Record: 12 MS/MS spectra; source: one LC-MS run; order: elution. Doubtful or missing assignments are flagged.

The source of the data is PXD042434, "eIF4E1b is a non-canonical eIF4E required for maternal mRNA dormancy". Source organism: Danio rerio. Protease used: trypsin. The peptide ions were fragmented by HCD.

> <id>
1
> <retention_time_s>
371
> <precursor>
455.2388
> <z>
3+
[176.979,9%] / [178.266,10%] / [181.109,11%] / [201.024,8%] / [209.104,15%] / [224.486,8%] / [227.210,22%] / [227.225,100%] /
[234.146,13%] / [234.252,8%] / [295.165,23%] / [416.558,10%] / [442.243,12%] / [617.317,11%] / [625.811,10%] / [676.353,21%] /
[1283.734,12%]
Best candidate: IAHSAHAPHHASK [0.90]
Marked peaks:
676.353 y6
234.146 y2
442.243 y4
617.317 b6
625.811 y12 2+

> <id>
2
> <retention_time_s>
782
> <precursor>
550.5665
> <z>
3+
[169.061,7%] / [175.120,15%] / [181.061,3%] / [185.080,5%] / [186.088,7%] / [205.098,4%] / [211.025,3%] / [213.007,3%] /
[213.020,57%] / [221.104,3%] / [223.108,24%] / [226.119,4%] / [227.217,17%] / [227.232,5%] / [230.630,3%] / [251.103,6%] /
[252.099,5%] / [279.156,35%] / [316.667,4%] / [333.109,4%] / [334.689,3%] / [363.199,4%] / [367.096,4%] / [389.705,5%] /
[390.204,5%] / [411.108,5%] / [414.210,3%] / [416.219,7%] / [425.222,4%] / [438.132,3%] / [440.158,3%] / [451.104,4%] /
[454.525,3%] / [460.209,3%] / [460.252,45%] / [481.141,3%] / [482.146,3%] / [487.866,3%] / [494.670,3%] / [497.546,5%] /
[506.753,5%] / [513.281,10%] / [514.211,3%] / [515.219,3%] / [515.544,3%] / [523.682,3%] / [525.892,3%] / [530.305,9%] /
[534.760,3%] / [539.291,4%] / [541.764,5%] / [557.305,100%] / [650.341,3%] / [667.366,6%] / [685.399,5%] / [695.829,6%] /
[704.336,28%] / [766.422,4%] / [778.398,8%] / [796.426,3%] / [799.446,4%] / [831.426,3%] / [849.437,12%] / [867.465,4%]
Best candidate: no confident match

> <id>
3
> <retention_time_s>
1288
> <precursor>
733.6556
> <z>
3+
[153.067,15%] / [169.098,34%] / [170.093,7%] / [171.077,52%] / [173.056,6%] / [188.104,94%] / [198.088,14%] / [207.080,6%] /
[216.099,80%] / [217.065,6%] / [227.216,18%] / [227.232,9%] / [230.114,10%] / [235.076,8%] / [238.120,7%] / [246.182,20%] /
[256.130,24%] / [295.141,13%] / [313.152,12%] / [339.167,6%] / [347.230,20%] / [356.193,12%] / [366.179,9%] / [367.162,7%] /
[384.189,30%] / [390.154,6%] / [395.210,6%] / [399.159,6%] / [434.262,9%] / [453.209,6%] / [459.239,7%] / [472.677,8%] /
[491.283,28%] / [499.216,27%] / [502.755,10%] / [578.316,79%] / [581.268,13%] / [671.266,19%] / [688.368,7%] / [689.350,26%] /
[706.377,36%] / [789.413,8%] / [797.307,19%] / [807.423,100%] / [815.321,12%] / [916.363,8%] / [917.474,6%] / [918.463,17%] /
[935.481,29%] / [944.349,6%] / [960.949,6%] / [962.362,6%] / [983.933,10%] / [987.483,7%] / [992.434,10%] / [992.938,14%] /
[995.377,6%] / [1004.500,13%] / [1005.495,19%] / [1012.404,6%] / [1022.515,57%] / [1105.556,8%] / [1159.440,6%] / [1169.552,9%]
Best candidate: no peptide assigned

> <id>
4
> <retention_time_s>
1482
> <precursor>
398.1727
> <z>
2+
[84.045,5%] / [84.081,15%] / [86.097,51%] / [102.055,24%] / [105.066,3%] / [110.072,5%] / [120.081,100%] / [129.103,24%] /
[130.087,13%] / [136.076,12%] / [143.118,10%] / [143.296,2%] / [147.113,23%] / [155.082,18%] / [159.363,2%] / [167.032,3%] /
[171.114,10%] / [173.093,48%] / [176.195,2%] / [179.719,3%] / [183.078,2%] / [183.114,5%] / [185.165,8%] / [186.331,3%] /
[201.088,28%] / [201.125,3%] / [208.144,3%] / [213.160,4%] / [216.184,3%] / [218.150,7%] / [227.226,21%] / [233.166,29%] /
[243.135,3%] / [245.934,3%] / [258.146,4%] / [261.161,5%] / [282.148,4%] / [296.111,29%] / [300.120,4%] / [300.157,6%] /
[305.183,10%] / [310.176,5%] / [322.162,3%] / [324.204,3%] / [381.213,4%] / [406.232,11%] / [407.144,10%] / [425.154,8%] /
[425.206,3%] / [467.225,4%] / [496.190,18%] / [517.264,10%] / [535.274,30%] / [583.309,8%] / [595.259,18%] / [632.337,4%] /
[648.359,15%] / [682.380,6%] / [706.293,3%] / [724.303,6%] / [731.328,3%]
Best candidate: AEVAEC[+45.9877]K [0.90]
Marked peaks:
173.093 a2
296.111 y2
201.088 b2
129.103 y1-H2O
102.055 immonium E
147.113 y1
595.259 y5
496.190 y4
84.081 immonium K-NH3
130.087 y1-NH3
407.144 y3-H2O
425.154 y3
300.157 b3
724.303 y6
84.045 immonium E-H2O
282.148 b3-H2O
706.293 y6-H2O
183.078 b2-H2O

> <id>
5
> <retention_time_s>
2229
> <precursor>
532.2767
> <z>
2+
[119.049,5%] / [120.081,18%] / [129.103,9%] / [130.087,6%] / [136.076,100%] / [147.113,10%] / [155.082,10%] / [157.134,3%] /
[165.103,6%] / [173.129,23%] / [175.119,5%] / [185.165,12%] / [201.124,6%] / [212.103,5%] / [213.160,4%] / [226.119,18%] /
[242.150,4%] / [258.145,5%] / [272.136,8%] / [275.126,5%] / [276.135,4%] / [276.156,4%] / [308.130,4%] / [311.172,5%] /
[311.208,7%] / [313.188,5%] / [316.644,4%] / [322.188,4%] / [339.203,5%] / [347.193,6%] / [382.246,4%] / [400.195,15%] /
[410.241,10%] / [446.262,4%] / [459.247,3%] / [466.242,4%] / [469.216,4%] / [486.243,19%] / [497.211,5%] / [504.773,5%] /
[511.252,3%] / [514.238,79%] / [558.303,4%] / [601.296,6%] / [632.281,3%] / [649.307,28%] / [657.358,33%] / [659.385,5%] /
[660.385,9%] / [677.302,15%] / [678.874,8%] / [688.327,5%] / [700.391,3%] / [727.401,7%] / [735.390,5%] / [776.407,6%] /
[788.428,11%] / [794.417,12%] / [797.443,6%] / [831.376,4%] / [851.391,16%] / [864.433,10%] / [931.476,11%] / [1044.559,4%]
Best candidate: IVYSPEEAR [0.65]
Marked peaks:
136.076 immonium Y
851.391 y7
185.165 a2
601.296 y5
175.119 y1
688.327 y6
213.160 b2

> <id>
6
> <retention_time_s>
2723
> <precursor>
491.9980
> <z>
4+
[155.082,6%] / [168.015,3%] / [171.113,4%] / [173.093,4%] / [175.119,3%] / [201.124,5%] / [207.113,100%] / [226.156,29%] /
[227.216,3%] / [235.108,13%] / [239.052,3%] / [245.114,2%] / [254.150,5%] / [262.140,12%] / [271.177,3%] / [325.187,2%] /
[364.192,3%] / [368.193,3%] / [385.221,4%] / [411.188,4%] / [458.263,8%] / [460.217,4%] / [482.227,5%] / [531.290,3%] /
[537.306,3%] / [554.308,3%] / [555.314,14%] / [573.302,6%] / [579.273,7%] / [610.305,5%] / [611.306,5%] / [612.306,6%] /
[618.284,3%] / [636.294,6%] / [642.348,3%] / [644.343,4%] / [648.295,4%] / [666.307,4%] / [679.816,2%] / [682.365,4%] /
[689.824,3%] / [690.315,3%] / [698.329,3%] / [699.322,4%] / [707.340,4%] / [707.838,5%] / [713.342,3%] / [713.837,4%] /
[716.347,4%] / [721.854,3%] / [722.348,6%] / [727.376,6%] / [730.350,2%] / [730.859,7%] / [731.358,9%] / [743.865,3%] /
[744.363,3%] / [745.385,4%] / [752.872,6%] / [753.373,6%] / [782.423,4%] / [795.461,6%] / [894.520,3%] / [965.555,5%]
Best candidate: no reliable match

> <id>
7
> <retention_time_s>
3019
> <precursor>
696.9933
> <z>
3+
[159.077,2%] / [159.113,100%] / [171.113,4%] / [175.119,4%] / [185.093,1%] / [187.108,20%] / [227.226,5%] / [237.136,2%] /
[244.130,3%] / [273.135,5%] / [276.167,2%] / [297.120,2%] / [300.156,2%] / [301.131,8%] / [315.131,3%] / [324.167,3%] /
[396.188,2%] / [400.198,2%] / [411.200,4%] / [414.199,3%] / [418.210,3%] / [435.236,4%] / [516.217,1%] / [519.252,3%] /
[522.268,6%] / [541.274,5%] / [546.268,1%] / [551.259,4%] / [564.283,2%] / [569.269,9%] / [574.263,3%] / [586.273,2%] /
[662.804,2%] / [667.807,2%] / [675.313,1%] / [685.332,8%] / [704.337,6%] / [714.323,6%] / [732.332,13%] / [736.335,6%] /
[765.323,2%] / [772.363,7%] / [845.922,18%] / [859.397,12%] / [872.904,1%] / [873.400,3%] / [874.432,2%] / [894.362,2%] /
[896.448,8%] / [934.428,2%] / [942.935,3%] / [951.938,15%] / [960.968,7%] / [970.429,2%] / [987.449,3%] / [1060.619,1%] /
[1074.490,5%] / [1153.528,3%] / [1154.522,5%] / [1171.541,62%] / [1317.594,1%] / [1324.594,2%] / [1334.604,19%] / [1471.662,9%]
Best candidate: unidentified

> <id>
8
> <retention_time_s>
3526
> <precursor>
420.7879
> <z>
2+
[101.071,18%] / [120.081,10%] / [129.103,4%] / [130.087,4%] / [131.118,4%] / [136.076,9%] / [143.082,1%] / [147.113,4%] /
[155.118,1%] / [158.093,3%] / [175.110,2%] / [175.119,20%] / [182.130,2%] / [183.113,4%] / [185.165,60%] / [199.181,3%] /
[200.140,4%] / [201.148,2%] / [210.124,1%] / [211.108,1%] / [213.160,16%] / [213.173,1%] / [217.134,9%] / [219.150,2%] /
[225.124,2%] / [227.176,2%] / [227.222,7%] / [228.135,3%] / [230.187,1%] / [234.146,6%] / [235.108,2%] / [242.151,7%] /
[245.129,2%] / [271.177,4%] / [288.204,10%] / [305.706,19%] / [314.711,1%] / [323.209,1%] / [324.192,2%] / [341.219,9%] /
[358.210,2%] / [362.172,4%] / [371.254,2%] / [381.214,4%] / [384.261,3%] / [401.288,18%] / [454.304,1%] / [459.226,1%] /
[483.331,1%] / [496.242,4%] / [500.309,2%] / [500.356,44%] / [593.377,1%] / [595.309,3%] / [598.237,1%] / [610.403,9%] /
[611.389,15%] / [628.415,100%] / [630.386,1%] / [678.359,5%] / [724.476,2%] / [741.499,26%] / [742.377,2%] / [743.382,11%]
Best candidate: VLQVLIR [0.95]
Marked peaks:
628.415 y5
185.165 a2
500.356 y4
741.499 y6
175.119 y1
101.071 immonium Q
401.288 y3
213.160 b2
611.389 y5-NH3
288.204 y2
341.219 b3
242.151 LQ internal
271.177 y2-NH3
200.140 QV-CO internal
228.135 QV internal
384.261 y3-NH3
199.181 LI-CO internal
158.093 y1-NH3
227.176 LI internal
324.192 b3-NH3
724.476 y6-NH3
371.254 y6 2+
314.711 y5 2+
323.209 b3-H2O
454.304 LQVL internal
483.331 y4-NH3

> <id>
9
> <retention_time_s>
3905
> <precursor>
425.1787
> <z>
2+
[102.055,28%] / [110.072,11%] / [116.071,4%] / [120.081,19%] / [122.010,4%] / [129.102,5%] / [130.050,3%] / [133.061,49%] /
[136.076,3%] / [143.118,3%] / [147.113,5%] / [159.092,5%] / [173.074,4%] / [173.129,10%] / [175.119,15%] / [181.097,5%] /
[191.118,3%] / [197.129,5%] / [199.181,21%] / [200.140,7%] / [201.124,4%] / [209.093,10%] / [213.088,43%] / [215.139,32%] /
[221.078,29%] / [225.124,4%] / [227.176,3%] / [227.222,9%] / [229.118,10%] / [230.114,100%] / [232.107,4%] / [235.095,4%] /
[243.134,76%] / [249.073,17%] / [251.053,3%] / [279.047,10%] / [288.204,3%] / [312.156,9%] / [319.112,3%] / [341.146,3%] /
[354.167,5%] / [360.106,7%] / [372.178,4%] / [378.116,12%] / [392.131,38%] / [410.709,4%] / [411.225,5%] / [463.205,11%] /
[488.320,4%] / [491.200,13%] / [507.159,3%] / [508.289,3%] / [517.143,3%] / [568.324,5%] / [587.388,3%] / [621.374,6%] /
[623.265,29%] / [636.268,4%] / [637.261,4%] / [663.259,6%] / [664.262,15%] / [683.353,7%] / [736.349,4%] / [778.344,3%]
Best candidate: C[+45.9877]IDELNP [0.50]
Marked peaks:
230.114 y2
213.088 y2-NH3
102.055 immonium E
378.116 b3
360.106 b3-H2O
235.095 a2
122.010 a1
116.071 y1
507.159 b4

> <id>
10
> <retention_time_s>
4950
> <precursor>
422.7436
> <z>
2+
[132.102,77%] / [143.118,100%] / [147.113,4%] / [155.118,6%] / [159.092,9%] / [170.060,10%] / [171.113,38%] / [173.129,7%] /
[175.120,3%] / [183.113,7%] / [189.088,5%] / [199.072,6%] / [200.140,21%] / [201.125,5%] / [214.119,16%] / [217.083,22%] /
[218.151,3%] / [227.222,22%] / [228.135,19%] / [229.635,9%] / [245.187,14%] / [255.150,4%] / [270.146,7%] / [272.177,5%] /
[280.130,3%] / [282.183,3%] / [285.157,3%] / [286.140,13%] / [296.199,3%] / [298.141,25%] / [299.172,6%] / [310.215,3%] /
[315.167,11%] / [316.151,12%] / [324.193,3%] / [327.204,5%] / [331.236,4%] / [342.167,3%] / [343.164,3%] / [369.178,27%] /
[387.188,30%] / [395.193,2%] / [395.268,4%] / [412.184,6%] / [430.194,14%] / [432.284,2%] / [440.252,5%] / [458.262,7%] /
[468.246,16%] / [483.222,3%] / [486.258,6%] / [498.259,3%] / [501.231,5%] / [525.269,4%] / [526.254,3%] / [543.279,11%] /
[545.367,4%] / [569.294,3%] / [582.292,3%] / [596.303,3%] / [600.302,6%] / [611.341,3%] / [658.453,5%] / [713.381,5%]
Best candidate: AVDTVNLI [0.85]
Marked peaks:
143.118 a2
132.102 y1
171.113 b2
387.188 b4
369.178 b4-H2O
298.141 VDT-H2O internal
217.083 DT internal
200.140 NL-CO internal
228.135 NL internal
468.246 b5-H2O
214.119 VN internal
430.194 DTVN internal
245.187 y2
286.140 b3
316.151 VDT internal
315.167 TVN internal
183.113 TV-H2O internal
173.129 TV-CO internal
458.262 a5
600.302 b6
486.258 b5
199.072 DT-H2O internal
201.125 TV internal
713.381 b7
327.204 VNL internal
189.088 DT-CO internal
582.292 b6-H2O

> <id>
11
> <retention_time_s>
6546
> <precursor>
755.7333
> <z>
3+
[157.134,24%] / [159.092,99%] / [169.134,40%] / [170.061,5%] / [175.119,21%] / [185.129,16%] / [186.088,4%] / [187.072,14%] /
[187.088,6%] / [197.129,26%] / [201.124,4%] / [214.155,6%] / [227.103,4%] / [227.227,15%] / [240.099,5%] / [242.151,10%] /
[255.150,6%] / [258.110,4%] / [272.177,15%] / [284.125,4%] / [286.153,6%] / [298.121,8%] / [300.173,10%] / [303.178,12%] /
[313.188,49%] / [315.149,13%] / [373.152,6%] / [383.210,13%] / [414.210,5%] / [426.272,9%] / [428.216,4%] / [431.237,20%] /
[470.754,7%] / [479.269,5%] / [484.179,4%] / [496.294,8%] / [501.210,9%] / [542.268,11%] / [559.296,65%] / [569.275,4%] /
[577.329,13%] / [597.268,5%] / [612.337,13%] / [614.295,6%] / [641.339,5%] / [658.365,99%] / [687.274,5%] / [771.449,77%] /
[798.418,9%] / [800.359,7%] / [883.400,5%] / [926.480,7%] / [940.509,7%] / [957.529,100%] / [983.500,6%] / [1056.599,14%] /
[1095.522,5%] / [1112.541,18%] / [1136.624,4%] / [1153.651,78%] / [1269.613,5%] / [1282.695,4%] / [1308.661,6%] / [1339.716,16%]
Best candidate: unassigned

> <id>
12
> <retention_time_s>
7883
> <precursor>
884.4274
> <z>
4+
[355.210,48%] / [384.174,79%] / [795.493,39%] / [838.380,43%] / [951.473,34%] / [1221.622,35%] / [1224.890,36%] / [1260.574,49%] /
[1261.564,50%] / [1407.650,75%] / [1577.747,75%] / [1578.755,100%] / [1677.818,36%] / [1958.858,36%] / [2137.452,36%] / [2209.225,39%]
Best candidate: FQSSAVM[+15.9949]ALQESSEAYLVGLFEDTNLC[+45.9877]AIHAK [0.60]
Marked peaks:
1578.755 y14 13C
1407.650 y12
1577.747 y14
1260.574 y11
355.210 y3
838.380 b8
951.473 b9